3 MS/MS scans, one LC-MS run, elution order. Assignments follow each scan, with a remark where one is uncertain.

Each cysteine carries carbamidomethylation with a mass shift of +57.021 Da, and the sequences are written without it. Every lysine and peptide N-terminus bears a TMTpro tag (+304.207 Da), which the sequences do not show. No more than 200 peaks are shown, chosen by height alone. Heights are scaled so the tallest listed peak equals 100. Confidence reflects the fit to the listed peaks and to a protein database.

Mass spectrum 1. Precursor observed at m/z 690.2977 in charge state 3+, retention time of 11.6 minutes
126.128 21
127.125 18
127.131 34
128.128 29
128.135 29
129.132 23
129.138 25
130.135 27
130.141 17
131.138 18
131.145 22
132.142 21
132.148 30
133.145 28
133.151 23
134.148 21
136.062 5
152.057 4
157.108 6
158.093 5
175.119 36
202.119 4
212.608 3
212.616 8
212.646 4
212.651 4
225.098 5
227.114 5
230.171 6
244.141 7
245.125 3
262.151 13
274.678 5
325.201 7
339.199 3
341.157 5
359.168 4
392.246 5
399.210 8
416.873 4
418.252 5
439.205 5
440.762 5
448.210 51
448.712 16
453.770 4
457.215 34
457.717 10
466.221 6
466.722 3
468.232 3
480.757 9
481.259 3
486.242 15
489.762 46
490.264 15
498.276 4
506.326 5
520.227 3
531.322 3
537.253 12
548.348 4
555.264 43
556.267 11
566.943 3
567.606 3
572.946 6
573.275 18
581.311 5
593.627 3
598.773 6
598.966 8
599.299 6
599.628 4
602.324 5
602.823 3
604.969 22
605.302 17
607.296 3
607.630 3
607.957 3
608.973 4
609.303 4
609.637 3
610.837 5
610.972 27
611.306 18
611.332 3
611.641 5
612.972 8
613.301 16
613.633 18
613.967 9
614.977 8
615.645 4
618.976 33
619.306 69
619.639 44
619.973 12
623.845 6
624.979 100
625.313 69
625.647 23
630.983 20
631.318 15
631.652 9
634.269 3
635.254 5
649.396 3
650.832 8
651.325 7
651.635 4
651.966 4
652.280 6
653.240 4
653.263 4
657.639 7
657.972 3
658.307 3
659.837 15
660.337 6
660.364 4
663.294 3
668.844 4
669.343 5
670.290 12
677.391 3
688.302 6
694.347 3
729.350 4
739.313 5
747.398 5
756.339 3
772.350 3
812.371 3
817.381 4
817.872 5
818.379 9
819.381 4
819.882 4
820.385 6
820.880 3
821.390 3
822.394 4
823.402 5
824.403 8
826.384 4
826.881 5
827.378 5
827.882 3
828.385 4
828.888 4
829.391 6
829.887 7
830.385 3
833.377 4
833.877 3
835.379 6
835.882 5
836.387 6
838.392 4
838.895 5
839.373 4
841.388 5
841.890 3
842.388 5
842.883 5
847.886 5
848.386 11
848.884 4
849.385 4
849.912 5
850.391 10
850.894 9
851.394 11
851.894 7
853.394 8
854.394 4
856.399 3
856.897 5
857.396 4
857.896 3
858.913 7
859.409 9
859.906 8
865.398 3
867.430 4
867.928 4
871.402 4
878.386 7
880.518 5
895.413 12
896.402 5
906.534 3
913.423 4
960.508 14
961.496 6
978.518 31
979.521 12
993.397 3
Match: SRES(+79.97)VDSRDS(+79.97)SHSR
Estimated probability: 0.65
Alternative assignments: SRESVDS(+79.97)RDS(+79.97)SHSR (confidence 0.25)
Too few site-determining ions to place the modification firmly.
Protein match: Thyroid hormone receptor-associated protein 3 (Thrap3, Q569Z6) | Residues: 734-747 | Taxon: Mus musculus | Observed mass: 2067.871 Da
Labelled peaks (best match): 175.119 is y1; 262.151 is y2; 399.210 is y3; 486.242 is y4; 653.240 is y5; 392.246 is b1; 548.348 is b2; 274.678 is b2(2+); 677.391 is b3; 339.199 is b3(2+); 157.108 is y1-H2O; 158.093 is y1-NH3; 244.141 is y2-H2O; 245.125 is y2-NH3; 468.232 is y4-H2O; 555.264 is y5-H3PO4; 670.290 is y6-H3PO4; 913.423 is y8-H3PO4; 993.397 is y8-H2O; 457.215 is y8-H3PO4(2+); 531.322 is b2-NH3; 660.364 is b3-NH3; 826.384 is b4-H2O; 960.508 is b6-H3PO4; 480.757 is b6-H3PO4(2+); 602.324 is b8-H3PO4(2+); 659.837 is b9-H3PO4(2+); 649.396 is a3; 657.639 is p-H3PO4(3+); 341.157 is int. DSR-H2O; 359.168 is int. DSR; 126.128 is reporter ion; 127.125 is reporter ion; 127.131 is reporter ion; 128.128 is reporter ion; 128.135 is reporter ion; 129.132 is reporter ion; 129.138 is reporter ion; 130.135 is reporter ion; 130.141 is reporter ion; 131.138 is reporter ion; 131.145 is reporter ion; 132.142 is reporter ion; 132.148 is reporter ion; 133.145 is reporter ion; 133.151 is reporter ion; 134.148 is reporter ion; 457.717 is y8-H3PO4(2+) M+1; 481.259 is b6-H3PO4(2+) M+1; 556.267 is y5-H3PO4 M+1; 602.823 is b8-H3PO4(2+) M+1; 657.972 is p-H3PO4(3+) M+1; 658.307 is p-H3PO4(3+) M+2; 660.337 is b9-H3PO4(2+) M+1

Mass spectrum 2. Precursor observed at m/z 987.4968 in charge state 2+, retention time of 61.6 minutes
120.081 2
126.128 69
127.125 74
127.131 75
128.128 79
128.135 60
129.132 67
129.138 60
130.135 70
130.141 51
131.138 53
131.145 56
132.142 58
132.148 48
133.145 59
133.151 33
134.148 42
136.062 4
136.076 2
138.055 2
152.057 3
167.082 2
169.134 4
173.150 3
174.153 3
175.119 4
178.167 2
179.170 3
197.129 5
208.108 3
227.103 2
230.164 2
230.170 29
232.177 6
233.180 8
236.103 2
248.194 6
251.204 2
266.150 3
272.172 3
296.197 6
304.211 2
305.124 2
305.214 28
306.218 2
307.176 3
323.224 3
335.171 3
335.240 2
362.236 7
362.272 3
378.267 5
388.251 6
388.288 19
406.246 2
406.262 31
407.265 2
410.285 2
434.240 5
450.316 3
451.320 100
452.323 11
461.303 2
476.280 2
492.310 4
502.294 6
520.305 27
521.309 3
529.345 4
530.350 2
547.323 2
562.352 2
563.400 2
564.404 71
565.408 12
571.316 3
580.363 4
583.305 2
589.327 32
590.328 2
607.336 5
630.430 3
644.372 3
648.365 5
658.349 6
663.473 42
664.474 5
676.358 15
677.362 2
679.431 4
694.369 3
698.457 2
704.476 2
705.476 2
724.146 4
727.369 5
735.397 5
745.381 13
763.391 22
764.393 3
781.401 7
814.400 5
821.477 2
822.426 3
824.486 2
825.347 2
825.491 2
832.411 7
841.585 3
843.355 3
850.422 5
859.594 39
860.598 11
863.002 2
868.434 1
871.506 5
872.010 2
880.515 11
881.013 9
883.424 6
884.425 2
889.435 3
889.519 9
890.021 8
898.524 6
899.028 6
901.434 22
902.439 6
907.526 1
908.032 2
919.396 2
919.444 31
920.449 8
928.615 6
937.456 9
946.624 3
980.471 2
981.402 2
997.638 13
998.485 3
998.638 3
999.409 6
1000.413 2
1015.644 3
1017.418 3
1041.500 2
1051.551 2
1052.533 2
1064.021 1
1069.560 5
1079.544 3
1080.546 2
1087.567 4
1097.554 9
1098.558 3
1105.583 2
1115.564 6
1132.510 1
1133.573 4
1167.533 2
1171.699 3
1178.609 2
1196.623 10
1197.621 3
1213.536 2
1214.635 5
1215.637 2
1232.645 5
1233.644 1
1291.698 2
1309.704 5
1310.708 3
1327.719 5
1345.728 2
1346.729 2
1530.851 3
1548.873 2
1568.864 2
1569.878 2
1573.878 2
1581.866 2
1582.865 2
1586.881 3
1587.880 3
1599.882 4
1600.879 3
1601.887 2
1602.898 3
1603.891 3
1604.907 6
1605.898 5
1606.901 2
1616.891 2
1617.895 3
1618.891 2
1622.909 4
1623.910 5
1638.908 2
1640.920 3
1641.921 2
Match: TNSSS(+79.97)SS(+79.97)PVVLK
Estimated probability: 0.75
Alternative assignments: TNSSSS(+79.97)S(+79.97)PVVLK (confidence 0.15); TNSS(+79.97)SSS(+79.97)PVVLK (confidence 0.05)
Too few site-determining ions to place the modification firmly.
Protein match: BRCA2-interacting transcriptional repressor EMSY (Emsy, Q8BMB0) | Residues: 171-182 | Taxon: Mus musculus | Observed mass: 1972.979 Da
Labelled peaks (best match): 451.320 is y1; 564.404 is y2; 663.473 is y3; 859.594 is y5; 406.262 is b1; 520.305 is b2; 607.336 is b3; 694.369 is b4; 928.615 is y6-H3PO4; 1015.644 is y7-H3PO4; 502.294 is b2-H2O; 589.327 is b3-H2O; 676.358 is b4-H2O; 763.391 is b5-H3PO4; 843.355 is b5-H2O; 850.422 is b6-H3PO4; 1017.418 is b7-H3PO4; 1213.536 is b9-H3PO4; 378.267 is a1; 492.310 is a2; 169.134 is int. PV-CO; 197.129 is int. PV; 296.197 is int. PVV; 305.214 is tag ion; 126.128 is reporter ion; 127.125 is reporter ion; 127.131 is reporter ion; 128.128 is reporter ion; 128.135 is reporter ion; 129.132 is reporter ion; 129.138 is reporter ion; 130.135 is reporter ion; 130.141 is reporter ion; 131.138 is reporter ion; 131.145 is reporter ion; 132.142 is reporter ion; 132.148 is reporter ion; 133.145 is reporter ion; 133.151 is reporter ion; 134.148 is reporter ion; 306.218 is tag ion M+1; 407.265 is b1 M+1; 452.323 is y1 M+1; 521.309 is b2 M+1; 565.408 is y2 M+1; 590.328 is b3-H2O M+1; 664.474 is y3 M+1; 677.362 is b4-H2O M+1; 764.393 is b5-H3PO4 M+1; 860.598 is y5 M+1

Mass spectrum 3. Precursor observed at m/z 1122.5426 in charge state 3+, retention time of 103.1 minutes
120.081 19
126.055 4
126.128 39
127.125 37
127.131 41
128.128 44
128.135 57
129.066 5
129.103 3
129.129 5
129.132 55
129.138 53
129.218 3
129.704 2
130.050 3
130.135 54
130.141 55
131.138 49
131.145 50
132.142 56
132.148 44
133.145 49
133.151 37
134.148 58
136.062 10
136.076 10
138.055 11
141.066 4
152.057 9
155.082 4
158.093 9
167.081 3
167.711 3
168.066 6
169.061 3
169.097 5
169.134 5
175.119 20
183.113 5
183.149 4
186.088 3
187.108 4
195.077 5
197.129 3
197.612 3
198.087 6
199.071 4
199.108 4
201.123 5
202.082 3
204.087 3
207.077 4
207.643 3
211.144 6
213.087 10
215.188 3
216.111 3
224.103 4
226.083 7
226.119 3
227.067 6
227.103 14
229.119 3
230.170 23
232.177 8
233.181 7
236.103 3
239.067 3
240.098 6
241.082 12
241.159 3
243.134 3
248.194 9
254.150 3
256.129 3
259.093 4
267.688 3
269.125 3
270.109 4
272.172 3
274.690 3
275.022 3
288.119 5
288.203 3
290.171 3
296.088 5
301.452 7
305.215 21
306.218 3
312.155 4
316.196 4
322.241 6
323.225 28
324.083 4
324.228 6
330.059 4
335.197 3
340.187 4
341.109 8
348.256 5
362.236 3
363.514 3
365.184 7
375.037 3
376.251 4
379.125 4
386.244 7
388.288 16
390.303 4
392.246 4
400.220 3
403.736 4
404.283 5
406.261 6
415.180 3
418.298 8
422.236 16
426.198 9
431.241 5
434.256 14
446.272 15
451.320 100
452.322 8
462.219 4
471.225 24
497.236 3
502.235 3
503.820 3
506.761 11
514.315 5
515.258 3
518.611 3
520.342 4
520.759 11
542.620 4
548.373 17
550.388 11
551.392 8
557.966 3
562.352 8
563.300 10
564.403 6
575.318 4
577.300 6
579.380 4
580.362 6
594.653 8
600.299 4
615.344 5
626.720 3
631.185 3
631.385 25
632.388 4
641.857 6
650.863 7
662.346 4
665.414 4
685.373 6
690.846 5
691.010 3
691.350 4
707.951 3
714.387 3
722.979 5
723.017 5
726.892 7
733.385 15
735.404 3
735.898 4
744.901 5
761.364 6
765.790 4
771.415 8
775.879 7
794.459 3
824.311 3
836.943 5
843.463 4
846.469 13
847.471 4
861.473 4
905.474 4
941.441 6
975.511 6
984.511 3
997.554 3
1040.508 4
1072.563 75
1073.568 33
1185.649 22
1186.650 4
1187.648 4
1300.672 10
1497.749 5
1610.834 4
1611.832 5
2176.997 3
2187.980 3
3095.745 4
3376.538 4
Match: TRS(+79.97)PDVISSASTALS(+79.97)QDIPEIASEALSR
Estimated probability: 0.98
Alternative assignments: none
Chemical formula: C129[13C]7H232N36[15N]2O56P2 | Monoisotopic mass: 3364.6125 Da | Protein match: Enhancer of mRNA-decapping protein 4 (Edc4, Q3UJB9) | Residues: 731-758 | Taxon: Mus musculus | Observed mass: 3364.606 Da
Labelled peaks: 175.119 is y1; 446.272 is y4; 575.318 is y5; 662.346 is y6; 733.385 is y7; 846.469 is y8; 975.511 is y9; 1072.563 is y10; 1185.649 is y11; 1300.672 is y12; 406.261 is b1; 365.184 is b3(2+); 941.441 is b5; 471.225 is b5(2+); 1040.508 is b6; 520.759 is b6(2+); 577.300 is b7(2+); 158.093 is y1-NH3; 1497.749 is y14-H3PO4; 1610.834 is y15-H3PO4; 631.385 is b3-H3PO4; 316.196 is b3-H3PO4(2+); 843.463 is b5-H3PO4; 422.236 is b5-H3PO4(2+); 462.219 is b5-H2O(2+); 615.344 is b9-H3PO4(2+); 650.863 is b10-H3PO4(2+); 690.846 is b10-H2O(2+); 744.901 is b12-H3PO4(2+); 270.109 is int. ASE-H2O; 288.119 is int. ASE; 312.155 is int. PDV; 340.187 is int. IPE; 305.215 is tag ion; 126.128 is reporter ion; 127.125 is reporter ion; 127.131 is reporter ion; 128.128 is reporter ion; 128.135 is reporter ion; 129.129 is reporter ion; 129.132 is reporter ion; 129.138 is reporter ion; 130.135 is reporter ion; 130.141 is reporter ion; 131.138 is reporter ion; 131.145 is reporter ion; 132.142 is reporter ion; 132.148 is reporter ion; 133.145 is reporter ion; 133.151 is reporter ion; 134.148 is reporter ion; 306.218 is tag ion M+1; 632.388 is b3-H3PO4 M+1; 691.350 is b10-H2O(2+) M+1; 847.471 is y8 M+1; 1073.568 is y10 M+1; 1186.650 is y11 M+1; 1187.648 is y11 M+2; 1611.832 is y15-H3PO4 M+1

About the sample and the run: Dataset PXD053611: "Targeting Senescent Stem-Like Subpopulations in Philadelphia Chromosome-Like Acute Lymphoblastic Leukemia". The sample was sourced from Mus musculus. The study looks for mechanisms of therapeutic escape in CRLF2-rearranged Ph-like acute lymphoblastic leukemia patient-derived xenografts treated in vivo with the JAK inhibitor ruxolitinib. Leukemia cells harvested at five treatment timepoints from two xenograft models were combined in one TMT16 phosphoproteomics pool. The pool was fractionated, and each run is one fraction. Conditions of this sample: run type: fraction series; material: leukemia cells from xenograft; health: CRLF2-rearranged Ph-like B-cell acute lymphoblastic leukemia; treatment: ruxolitinib in vivo; extract: TiO2 phosphopeptide enrichment; mixed channels: ruxolitinib 0, 3, 7, 28, 56 days in two xenograft models; fraction: 6. The protease here was trypsin. The peptide ions were fragmented by HCD; the mass spectrometer was Q Exactive HF.